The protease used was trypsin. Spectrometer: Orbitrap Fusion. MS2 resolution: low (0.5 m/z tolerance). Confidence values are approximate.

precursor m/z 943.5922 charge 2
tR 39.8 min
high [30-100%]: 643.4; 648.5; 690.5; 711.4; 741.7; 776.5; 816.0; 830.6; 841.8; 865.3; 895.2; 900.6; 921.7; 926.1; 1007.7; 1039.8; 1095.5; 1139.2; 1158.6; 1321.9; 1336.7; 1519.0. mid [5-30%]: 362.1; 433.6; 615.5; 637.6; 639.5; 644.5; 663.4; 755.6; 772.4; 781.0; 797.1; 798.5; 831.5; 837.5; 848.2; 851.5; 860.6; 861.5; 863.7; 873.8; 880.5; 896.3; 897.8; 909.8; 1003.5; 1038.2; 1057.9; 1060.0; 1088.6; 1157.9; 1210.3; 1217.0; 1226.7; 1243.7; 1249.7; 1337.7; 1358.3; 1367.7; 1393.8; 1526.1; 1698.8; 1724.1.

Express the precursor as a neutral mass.
The m/z less the proton mass (1.00728), all multiplied by 2, is 1885.170 Da.

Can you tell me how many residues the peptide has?
12 residues long.

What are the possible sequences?
(+304.21)-GPALWPLPLSVK(+304.21) (almost certain)

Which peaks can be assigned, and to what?
m/z 362.1: b1
m/z 615.5: a4
m/z 637.6: y3
m/z 643.4: b4
m/z 644.5: b4 isotope
m/z 1039.8: b7
m/z 1057.9: y7
m/z 1226.7: y8-NH3
m/z 1243.7: y8
m/z 1249.7: b9
m/z 1336.7: b10
m/z 1337.7: b10 isotope

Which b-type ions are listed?
b1, b4, b7, b9 and b10.

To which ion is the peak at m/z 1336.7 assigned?
The ion observed at m/z 1336.7 is b10. It represents the first 10 residues (GPALWPLPLS), charge 1+.